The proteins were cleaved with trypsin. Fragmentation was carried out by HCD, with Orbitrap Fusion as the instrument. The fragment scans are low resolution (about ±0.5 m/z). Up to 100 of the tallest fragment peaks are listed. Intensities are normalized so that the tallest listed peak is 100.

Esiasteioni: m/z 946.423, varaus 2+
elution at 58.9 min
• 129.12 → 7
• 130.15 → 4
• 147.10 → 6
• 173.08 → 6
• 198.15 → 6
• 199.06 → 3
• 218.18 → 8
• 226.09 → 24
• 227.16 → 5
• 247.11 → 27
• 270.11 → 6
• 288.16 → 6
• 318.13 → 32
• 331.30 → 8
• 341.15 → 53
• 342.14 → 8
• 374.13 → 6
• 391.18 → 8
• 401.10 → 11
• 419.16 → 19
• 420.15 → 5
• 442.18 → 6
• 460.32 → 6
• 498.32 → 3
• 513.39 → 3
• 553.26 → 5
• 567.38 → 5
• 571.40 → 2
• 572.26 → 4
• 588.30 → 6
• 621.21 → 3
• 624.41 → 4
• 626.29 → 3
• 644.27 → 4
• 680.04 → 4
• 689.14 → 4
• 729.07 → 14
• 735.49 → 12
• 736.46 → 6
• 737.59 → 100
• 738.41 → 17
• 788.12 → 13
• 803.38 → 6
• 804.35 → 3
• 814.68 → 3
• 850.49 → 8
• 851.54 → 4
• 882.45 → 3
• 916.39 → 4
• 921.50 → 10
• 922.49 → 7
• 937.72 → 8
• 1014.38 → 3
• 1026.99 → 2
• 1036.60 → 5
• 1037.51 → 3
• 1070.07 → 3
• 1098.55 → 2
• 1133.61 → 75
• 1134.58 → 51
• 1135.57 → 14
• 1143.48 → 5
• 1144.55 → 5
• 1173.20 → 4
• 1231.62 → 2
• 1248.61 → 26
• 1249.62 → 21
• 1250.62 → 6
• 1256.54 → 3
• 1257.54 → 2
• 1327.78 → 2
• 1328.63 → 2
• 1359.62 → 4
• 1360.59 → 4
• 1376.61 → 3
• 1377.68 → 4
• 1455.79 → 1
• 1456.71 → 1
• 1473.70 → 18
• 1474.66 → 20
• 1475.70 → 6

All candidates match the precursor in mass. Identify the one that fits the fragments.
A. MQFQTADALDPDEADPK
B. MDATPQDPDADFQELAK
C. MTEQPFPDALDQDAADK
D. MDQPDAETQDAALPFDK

B, i.e. MDATPQDPDADFQELAK. For the b and y ions, the match counts are 3 for A, 22 for B, 1 for C and 3 for D.

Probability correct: 0.99
Annotated peaks:
| m/z | ion |
|---|---|
| 129.12 | y1-H2O+ |
| 147.10 | y1+ |
| 218.18 | y2+ |
| 247.11 | b2+ |
| 318.13 | b3+ |
| 331.30 | y3+ |
| 391.18 | a4+ |
| 401.10 | b4-H2O+ |
| 419.16 | b4+ |
| 420.15 | b4+ iso1 |
| 460.32 | y4+ |
| 498.32 | b5-H2O+ |
| 567.38 | y10++ |
| 571.40 | y5-NH3+ |
| 588.30 | y5+ |
| 626.29 | b6-H2O+ |
| 644.27 | b6+ |
| 735.49 | y6+ |
| 736.46 | y6+ iso1 |
| 737.59 | y13++ |
| 788.12 | y14++ |
| 850.49 | y7+ |
| 851.54 | y7+ iso1 |
| 921.50 | y8+ |
| 922.49 | y8+ iso1 |
| 937.72 | prec-H2O++ |
| 1036.60 | y9+ |
| 1037.51 | y9+ iso1 |
| 1133.61 | y10+ |
| 1134.58 | y10+ iso1 |
| 1231.62 | y11-NH3+ |
| 1248.61 | y11+ |
| 1249.62 | y11+ iso1 |
| 1359.62 | y12-NH3+ |
| 1360.59 | y12-NH3+ iso1 |
| 1376.61 | y12+ |
| 1377.68 | y12+ iso1 |
| 1455.79 | y13-H2O+ |
| 1473.70 | y13+ |
| 1474.66 | y13+ iso1 |